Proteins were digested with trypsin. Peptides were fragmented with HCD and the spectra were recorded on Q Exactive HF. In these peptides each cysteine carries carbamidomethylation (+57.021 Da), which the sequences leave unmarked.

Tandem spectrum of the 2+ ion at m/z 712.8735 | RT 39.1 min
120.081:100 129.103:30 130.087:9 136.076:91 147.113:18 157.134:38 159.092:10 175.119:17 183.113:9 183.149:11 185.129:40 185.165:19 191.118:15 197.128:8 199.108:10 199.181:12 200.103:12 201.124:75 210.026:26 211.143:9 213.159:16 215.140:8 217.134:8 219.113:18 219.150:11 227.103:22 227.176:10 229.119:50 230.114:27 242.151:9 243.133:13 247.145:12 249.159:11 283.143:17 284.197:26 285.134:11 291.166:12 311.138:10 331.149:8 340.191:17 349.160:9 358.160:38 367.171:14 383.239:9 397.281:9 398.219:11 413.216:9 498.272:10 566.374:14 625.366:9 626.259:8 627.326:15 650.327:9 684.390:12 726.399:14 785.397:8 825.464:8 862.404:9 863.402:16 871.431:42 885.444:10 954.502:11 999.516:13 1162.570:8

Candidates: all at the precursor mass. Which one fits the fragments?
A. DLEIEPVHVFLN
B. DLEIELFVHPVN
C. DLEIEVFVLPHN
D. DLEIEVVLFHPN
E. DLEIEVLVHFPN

Option D: DLEIEVVLFHPN.

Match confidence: 99%
Assignments: 120.081 [F immonium], 201.124 [a2], 229.119 [b2], 230.114 [y2], 349.160 [y3-H2O], 358.160 [b3], 367.171 [y3], 398.219 [internal LFH], 627.326 [y5], 726.399 [y6], 825.464 [y7], 954.502 [y8]